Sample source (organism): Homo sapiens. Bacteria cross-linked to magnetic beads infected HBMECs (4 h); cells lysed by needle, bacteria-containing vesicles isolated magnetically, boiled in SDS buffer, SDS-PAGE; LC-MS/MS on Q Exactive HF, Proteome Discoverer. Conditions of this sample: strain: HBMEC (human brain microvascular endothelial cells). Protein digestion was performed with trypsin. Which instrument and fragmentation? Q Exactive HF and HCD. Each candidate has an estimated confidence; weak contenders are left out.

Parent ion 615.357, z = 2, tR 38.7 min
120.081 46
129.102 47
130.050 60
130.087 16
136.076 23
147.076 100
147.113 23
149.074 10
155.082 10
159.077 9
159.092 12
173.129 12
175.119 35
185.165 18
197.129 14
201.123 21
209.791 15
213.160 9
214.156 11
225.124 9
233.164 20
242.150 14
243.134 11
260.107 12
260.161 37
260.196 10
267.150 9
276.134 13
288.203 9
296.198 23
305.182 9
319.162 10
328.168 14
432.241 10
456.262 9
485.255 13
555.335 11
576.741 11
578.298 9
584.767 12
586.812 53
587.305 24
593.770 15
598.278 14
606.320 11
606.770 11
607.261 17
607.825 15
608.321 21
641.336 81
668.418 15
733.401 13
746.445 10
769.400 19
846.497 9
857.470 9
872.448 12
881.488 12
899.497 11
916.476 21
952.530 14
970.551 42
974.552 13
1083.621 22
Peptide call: KPMVVLGSSALQ
Probability correct: 90%
Molecular formula: C54H96N14O16S | Theoretical neutral mass: 1228.6849 Da | Intensity explained: 30% | Organism: Homo sapiens | Measured neutral mass: 1228.699 Da
Fragment annotation: 130.050: y1-17, 147.076: y1, 242.150: y2-18, 243.134: y2-17, 260.161: y2, 328.168: int(PMV), 456.262: b4, 555.335: b5, 668.418: b6, 881.488: b9-18, 899.497: b9, 952.530: b10-18, 970.551: b10, 1083.621: b11